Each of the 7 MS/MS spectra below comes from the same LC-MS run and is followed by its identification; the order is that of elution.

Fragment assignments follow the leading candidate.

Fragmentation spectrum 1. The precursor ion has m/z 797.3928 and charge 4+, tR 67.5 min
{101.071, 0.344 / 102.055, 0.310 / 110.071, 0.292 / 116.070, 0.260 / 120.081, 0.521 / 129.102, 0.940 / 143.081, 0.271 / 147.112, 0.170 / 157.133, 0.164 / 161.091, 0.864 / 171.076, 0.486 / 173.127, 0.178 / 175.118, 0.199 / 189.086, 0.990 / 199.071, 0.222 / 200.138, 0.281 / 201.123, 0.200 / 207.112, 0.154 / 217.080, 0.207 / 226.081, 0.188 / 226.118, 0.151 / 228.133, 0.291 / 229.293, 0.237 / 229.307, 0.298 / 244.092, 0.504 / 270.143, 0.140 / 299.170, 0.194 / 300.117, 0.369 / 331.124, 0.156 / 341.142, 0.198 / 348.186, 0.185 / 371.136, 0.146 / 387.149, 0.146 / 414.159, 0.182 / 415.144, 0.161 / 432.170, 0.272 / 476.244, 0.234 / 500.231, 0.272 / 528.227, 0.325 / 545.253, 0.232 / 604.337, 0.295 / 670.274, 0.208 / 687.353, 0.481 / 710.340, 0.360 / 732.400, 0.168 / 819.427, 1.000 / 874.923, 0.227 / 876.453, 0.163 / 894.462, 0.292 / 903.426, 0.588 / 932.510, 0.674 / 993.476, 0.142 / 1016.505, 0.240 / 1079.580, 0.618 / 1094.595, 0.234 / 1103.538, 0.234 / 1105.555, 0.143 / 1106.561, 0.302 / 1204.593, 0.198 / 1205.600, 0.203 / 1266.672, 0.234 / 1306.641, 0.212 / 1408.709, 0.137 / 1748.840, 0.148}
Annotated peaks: y1 at 147.112, y3 at 348.186, y4 at 476.244, y5 at 604.337, y6 at 732.400, y7 at 819.427, y8 at 932.510, y9 at 1079.580, y13 at 1408.709, y16 at 1748.840, y16^2 at 874.923, b2 at 189.086, b4 at 432.170, b5 at 545.253, y1-H2O at 129.102, b2-H2O at 171.076, b3-H2O at 300.117, b4-H2O at 414.159, b4-NH3 at 415.144, b5-NH3 at 528.227, a2 at 161.091, internal SL-CO at 173.127, internal SE-H2O at 199.071, internal NL-CO at 200.138, internal SL at 201.123, internal SE at 217.080, internal EN-H2O at 226.081, internal PQ at 226.118, internal NL at 228.133, internal EN at 244.092, internal NLA at 299.170, internal SEN at 331.124, internal PQD at 341.142, Imm-Q at 101.071, Imm-E at 102.055, Imm-H at 110.071, Imm-F at 120.081
Peptide: TSENLALTGVDHSLPQDGSNAFISQKQNSK
Chance of being right: 90%
Formula: C134H216N40O50
Error: -5.3 ppm
Intensity explained: 66%
Cleavages seen: 13 of 29
Organism: Homo sapiens

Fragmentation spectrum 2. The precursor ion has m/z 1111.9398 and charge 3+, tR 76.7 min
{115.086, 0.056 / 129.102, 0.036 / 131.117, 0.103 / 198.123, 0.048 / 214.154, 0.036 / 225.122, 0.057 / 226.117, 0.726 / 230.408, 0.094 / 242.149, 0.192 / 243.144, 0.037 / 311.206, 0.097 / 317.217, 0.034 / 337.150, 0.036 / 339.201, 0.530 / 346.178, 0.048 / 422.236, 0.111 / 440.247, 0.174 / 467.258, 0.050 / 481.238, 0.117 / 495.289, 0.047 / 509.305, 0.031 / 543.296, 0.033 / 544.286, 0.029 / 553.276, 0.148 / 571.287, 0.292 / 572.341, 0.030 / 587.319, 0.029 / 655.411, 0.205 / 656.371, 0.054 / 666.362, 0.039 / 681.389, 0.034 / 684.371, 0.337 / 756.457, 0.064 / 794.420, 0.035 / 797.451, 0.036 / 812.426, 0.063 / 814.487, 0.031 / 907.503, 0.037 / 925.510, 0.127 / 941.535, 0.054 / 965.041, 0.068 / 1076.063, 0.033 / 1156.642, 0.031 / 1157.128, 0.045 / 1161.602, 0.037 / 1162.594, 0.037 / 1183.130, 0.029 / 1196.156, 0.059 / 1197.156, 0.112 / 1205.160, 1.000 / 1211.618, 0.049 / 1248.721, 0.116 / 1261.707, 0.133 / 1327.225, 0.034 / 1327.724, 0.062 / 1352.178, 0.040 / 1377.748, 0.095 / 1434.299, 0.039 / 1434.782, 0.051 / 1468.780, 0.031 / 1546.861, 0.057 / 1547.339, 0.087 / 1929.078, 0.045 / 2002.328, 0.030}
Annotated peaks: y3 at 317.217, y6 at 655.411, y7 at 756.457, y9 at 941.535, y12 at 1248.721, y18 at 1929.078, y18^2 at 965.041, y22^2 at 1156.642, y23^2 at 1205.160, y24^2 at 1261.707, y25^2 at 1327.225, y26^2 at 1377.748, y27^2 at 1434.299, y29^2 at 1546.861, b2 at 242.149, b3 at 339.201, b4 at 467.258, b6 at 681.389, b7 at 812.426, b8 at 925.510, b22^2 at 1197.156, y1-H2O at 129.102, y23-H2O^2 at 1196.156, b2-NH3 at 225.122, b7-H2O at 794.420, b8-H2O at 907.503, a2 at 214.154, a3 at 311.206, internal QP-CO at 198.123, internal QP at 226.117, internal ITM at 346.178, internal PQIT at 440.247, internal PPSAQ at 481.238, internal PQLGL at 509.305, internal PQITM at 571.287, internal PQITMI at 684.371, y22^2 iso1 at 1157.128, y25^2 iso1 at 1327.724, y27^2 iso1 at 1434.782, y29^2 iso1 at 1547.339
Peptide: LQPQITMIPPSAQPPRTQTPPLGQTPQLGLK
Chance of being right: 90%
Formula: C149H249N41O43S
Error: -9.1 ppm
Intensity explained: 82%
Cleavages seen: 14 of 30
Organism: Homo sapiens

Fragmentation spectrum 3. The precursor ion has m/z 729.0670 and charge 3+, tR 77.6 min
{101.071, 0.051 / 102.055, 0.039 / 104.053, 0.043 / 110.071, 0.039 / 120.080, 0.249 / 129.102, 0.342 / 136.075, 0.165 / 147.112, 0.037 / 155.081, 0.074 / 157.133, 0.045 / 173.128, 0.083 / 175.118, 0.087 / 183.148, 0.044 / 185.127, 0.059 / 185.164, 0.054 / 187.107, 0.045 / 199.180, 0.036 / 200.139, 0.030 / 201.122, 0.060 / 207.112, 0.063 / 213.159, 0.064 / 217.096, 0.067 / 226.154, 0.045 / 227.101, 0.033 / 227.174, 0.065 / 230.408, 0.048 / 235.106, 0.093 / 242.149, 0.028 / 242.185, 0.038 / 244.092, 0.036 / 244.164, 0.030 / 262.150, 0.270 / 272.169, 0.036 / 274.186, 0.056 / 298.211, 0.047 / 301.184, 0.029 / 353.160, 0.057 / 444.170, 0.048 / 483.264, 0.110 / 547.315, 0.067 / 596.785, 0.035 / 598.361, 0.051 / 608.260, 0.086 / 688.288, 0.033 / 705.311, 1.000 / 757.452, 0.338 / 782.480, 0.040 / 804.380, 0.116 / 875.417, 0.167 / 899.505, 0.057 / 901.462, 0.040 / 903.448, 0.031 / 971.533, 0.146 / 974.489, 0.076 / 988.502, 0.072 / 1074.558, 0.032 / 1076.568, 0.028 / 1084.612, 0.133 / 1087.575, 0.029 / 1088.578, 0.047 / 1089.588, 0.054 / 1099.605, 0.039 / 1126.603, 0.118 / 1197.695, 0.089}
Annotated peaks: y1 at 175.118, y2 at 262.150, y6 at 608.260, y7 at 705.311, y7^2 at 353.160, y8 at 804.380, y9 at 875.417, y10 at 988.502, b2 at 242.185, b10 at 971.533, b11 at 1084.612, b12 at 1197.695, y7-NH3 at 688.288, b5-H2O^2 at 226.154, internal GP at 155.081, internal AI-CO at 157.133, internal AI at 185.127, internal IL-CO at 199.180, internal YA-CO at 207.112, internal IL at 227.174, internal YA at 235.106, internal AIL at 298.211, internal PGSSD at 444.170, Imm-Y at 136.075
Peptide: IKVAGPNGYAILLAVPGSSDSR
Chance of being right: 90%
Formula: C97H161N27O30
Error: -5.1 ppm
Intensity explained: 53%
Cleavages seen: 10 of 21
Organism: Homo sapiens

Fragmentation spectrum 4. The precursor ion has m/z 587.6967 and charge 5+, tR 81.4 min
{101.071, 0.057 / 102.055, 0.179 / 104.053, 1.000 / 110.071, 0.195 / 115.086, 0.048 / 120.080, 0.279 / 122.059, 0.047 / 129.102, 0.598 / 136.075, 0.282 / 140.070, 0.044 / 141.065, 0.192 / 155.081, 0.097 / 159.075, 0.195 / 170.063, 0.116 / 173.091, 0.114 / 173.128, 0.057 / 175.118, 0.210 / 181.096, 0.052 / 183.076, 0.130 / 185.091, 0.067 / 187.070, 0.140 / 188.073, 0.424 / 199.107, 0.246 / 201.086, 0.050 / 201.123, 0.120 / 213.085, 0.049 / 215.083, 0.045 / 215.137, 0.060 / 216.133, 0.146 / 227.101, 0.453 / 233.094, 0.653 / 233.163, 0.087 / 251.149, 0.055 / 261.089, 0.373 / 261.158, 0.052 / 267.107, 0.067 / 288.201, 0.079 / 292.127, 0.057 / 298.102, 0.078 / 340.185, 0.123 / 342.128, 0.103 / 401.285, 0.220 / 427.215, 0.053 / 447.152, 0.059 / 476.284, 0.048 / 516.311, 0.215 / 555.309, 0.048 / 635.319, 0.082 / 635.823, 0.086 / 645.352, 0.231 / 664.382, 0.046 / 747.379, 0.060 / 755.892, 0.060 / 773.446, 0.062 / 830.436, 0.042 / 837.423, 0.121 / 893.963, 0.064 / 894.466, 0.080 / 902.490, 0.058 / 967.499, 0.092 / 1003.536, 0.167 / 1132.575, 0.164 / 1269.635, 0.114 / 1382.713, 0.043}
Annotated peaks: y1 at 175.118, y2 at 288.201, y3 at 401.285, y4 at 516.311, y5 at 645.352, y6 at 773.446, y7 at 902.490, y8 at 1003.536, y9 at 1132.575, y10 at 1269.635, y10^2 at 635.319, y11 at 1382.713, y12^2 at 755.892, y13^2 at 837.423, y14^2 at 893.963, y15^2 at 967.499, b2 at 261.089, b4 at 447.152, y12-NH3^2 at 747.379, a2 at 233.094, internal AD-CO at 159.075, internal EA-CO at 173.091, internal LS-CO at 173.128, internal EA-H2O at 183.076, internal DP-CO at 185.091, internal AD at 187.070, internal PE-CO at 199.107, internal EA at 201.086, internal LS at 201.123, internal DP at 213.085, internal SK at 216.133, internal PE at 227.101, internal FL-CO at 233.163, internal LH at 251.149, internal FL at 261.158, internal HE at 267.107, internal YQ at 292.127, internal PEL at 340.185, internal DPE at 342.128, internal PELS at 427.215, internal LSKF at 476.284, internal PELSK at 555.309, Imm-Q at 101.071, Imm-E at 102.055, Imm-M at 104.053, Imm-H at 110.071, Imm-F at 120.080, Imm-Y at 136.075, y10^2 iso1 at 635.823, y14^2 iso1 at 894.466
Peptide: MEADPELSKFLYQLHETEKEDLIR
Chance of being right: 99%
Formula: C130H204N32O43S
Error: -0.3 ppm
Intensity explained: 80%
Cleavages seen: 17 of 23
Organism: Homo sapiens

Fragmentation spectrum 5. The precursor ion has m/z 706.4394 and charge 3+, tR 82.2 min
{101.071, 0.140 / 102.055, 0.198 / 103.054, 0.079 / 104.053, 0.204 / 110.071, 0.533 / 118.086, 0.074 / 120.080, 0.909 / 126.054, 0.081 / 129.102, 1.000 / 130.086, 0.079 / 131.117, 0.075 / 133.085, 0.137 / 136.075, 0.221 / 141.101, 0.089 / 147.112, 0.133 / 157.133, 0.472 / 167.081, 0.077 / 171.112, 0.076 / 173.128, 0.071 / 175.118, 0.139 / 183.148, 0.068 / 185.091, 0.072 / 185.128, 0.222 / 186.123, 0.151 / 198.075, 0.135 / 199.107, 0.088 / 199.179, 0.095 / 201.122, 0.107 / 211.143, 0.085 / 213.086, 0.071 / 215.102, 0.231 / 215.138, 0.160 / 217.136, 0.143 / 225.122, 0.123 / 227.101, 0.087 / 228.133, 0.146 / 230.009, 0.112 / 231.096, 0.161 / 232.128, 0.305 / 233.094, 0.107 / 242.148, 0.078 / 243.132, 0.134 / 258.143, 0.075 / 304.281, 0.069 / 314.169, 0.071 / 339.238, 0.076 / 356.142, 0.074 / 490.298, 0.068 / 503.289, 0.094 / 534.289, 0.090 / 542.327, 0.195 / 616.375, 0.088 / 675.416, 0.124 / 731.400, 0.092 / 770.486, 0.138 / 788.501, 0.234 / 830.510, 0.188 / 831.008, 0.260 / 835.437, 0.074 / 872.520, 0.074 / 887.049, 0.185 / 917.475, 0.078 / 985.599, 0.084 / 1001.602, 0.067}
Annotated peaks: y1 at 118.086, y2 at 232.128, b4 at 490.298, b6 at 675.416, b7 at 788.501, b15^2 at 830.510, b16^2 at 887.049, y2-NH3 at 215.102, b7-H2O at 770.486, internal KIP at 339.238, internal PPPLE at 534.289, Imm-E at 102.055, Imm-F at 120.080, b15^2 iso1 at 831.008
Peptide: KFTLGKIPLKPPPLELLNV
Chance of being right: 90%
Formula: C103H173N23O24
Error: -2.8 ppm
Intensity explained: 30%
Cleavages seen: 7 of 18
Organism: Homo sapiens

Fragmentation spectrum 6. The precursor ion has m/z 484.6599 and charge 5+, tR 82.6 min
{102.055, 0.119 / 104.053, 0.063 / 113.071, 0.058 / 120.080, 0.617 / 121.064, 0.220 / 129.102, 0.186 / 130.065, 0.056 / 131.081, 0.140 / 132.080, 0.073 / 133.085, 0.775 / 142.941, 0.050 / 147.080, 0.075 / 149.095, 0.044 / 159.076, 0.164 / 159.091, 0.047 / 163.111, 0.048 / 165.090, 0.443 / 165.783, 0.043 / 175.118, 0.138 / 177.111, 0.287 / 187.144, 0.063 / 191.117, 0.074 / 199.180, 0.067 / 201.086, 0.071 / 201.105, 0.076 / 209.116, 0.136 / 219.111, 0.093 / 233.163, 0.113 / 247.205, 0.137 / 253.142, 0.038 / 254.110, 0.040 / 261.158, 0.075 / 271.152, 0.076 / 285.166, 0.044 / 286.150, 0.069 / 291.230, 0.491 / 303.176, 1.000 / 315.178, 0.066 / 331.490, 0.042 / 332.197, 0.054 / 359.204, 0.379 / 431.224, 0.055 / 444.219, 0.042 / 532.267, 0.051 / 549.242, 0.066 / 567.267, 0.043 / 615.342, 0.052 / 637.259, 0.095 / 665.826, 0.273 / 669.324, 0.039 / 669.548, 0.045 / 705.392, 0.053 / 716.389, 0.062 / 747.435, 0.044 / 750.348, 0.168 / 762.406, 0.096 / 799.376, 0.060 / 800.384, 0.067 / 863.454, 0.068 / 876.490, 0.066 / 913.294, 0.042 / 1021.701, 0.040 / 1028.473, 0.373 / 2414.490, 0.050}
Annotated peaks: y1 at 175.118, y2 at 303.176, y4 at 549.242, y6 at 799.376, y10^2 at 665.826, y10^3 at 444.219, b2 at 159.076, b5 at 431.224, b6 at 532.267, b8 at 716.389, b9 at 863.454, y2-H2O at 285.166, y2-NH3 at 286.150, a2 at 131.081, internal IAF at 332.197, internal PMFRH at 669.324, Imm-M at 104.053, Imm-F at 120.080
Peptide: TGSGKTIAFLLPMFRHIMDQR
Chance of being right: 99%
Formula: C108H175N31O28S2
Error: -1.4 ppm
Intensity explained: 34%
Cleavages seen: 10 of 20
Organism: Homo sapiens

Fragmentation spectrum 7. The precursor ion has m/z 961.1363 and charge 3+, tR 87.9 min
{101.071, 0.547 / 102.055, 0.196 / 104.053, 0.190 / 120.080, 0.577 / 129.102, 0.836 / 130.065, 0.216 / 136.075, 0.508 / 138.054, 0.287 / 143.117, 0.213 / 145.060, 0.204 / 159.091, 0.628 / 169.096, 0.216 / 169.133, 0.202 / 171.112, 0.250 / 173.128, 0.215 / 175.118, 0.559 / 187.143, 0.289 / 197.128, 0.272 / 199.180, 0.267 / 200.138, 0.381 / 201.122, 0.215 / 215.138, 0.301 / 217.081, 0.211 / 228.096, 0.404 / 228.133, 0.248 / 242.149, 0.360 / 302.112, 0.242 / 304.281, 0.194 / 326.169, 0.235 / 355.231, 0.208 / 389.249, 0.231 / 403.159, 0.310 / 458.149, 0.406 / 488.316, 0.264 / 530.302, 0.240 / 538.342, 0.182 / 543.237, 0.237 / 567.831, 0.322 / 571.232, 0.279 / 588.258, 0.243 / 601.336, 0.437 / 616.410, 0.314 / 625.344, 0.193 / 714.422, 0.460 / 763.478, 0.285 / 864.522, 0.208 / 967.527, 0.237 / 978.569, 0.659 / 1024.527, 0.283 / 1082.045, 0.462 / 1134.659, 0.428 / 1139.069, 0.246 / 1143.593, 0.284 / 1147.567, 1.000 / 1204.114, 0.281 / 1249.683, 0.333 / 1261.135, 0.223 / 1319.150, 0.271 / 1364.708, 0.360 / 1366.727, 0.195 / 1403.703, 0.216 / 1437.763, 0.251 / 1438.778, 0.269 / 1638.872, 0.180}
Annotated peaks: y1 at 175.118, y3 at 389.249, y4 at 488.316, y5 at 616.410, y6 at 763.478, y7 at 864.522, y8 at 978.569, y10 at 1134.659, y10^2 at 567.831, y11 at 1249.683, y11^2 at 625.344, y12 at 1364.708, y18^2 at 1024.527, y19^2 at 1082.045, y20^2 at 1147.567, y21^2 at 1204.114, y22^2 at 1261.135, b2 at 145.060, b6 at 588.258, y20-NH3^2 at 1139.069, b3-H2O at 228.096, b5-NH3 at 458.149, b6-NH3 at 571.232, internal AV-CO at 143.117, internal AV at 171.112, internal LT-CO at 187.143, internal LT-H2O at 197.128, internal NL-CO at 200.138, internal LT at 215.138, internal TD at 217.081, internal NL at 228.133, Imm-E at 102.055, Imm-M at 104.053, Imm-F at 120.080
Peptide: GSTDNLMDDIERAVDDGVNTFKVLTR
Chance of being right: 99%
Formula: C120H197N35O45S
Error: -1.8 ppm
Intensity explained: 55%
Cleavages seen: 16 of 25
Organism: Homo sapiens

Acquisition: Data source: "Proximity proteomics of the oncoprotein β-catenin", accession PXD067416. The sample was obtained from Homo sapiens. Conditions of this sample: strain: HEK293T; material: cells, streptavidin pull-down of biotinylated proteins; treatment: biotin; dose: 500 µM biotin; time: 3 h biotin labelling; medium: DMEM with 10% fetal bovine serum. Protease: trypsin. MS instrument: LTQ Orbitrap Velos | fragmentation: HCD.